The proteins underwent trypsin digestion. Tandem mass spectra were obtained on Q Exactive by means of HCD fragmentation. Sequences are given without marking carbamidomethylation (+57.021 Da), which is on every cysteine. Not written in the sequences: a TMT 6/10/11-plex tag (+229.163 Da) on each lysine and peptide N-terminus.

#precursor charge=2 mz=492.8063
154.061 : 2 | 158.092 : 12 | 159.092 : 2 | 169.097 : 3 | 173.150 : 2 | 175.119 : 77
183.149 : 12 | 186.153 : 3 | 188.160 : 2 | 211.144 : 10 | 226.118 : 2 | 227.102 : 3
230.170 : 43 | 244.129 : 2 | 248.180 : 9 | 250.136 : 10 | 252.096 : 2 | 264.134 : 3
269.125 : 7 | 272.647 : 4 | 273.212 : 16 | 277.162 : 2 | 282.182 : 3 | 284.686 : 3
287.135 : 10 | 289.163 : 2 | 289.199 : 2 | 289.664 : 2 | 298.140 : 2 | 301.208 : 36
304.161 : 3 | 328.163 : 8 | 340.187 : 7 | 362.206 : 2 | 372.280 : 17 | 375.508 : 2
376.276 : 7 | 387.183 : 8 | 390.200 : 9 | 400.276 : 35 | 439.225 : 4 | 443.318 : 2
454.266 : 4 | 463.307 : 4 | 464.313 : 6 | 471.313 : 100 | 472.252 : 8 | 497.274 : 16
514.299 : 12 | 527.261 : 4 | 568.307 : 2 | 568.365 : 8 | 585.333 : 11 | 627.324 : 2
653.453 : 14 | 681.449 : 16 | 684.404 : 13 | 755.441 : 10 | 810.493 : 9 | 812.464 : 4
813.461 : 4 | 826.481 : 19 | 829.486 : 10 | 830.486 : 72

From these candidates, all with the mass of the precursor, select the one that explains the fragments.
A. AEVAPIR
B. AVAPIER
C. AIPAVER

The answer is B. Totals of matched b and y ions: 4 for A, 11 for B and 6 for C.

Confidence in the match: 0.99
Annotation:
| m/z | ion |
|---|---|
| 471.313 | b3+ |
| 175.119 | y1+ |
| 230.170 | intact tag |
| 301.208 | b1+ |
| 400.276 | b2+ |
| 372.280 | a2+ |
| 497.274 | y4-NH3+ |
| 681.449 | b5+ |
| 273.212 | a1+ |
| 653.453 | a5+ |
| 684.404 | y6+ |
| 514.299 | y4+ |
| 183.149 | PI-CO internal |
| 158.092 | y1-NH3+ |
| 585.333 | y5+ |
| 287.135 | y2-NH3+ |
| 211.144 | PI internal |
| 810.493 | b6+ |
| 568.365 | b4+ |
| 340.187 | PIE internal |
| 282.182 | API internal |
| 304.161 | y2+ |
| 169.097 | AP internal |
| 443.318 | a3+ |
| 568.307 | y5-NH3+ |